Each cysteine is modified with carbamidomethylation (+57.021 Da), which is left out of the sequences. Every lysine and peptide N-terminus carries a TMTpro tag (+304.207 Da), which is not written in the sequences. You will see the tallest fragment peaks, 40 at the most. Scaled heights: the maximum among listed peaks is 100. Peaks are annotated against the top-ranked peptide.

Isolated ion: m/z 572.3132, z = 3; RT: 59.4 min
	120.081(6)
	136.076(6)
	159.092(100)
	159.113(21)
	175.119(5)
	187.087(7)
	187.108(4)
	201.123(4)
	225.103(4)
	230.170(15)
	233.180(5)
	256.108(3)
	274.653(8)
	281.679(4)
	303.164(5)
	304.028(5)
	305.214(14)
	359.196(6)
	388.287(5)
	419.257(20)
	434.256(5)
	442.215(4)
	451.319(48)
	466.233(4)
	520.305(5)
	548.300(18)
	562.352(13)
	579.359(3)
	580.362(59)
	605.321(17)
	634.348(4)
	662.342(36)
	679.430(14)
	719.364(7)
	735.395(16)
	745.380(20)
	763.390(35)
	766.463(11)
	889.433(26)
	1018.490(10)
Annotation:
451.319 y1 +K
580.362 y2 +E
679.430 y3 +V
766.463 y4 +S
419.257 b1 +N
548.300 b2 +E
605.321 b3 +G
662.342 b4 +G
763.390 b5 +T
562.352 y2-H2O
281.679 y2-H2O++
745.380 b5-H2O
1018.490 b7-H2O
520.305 a2
634.348 a4
735.395 a5
159.113 internal-SV-CO
187.108 internal-SV
159.092 immonium W
305.214 intact tag
Putative peptide: NEGGTWSVEK, probability 0.99
Chemical formula: C63[13C]14H121N15[15N]4O24 | Theoretical neutral mass: 1713.9183 Da | Precursor error: -0.3 ppm | Matched intensity: 78% | Bonds covered: 9 of 9 | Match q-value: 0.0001 | Precursor neutral mass: 1713.918 Da | Order not fixed by the main ion series: none

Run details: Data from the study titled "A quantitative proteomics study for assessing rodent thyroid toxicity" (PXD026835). The specimen is from Rattus norvegicus. Experimental condition: strain: Wistar (RjHan:WI), male; material: liver; fraction: 2. Protease for the digest: trypsin. Instrument and fragmentation method: Q Exactive HF, HCD.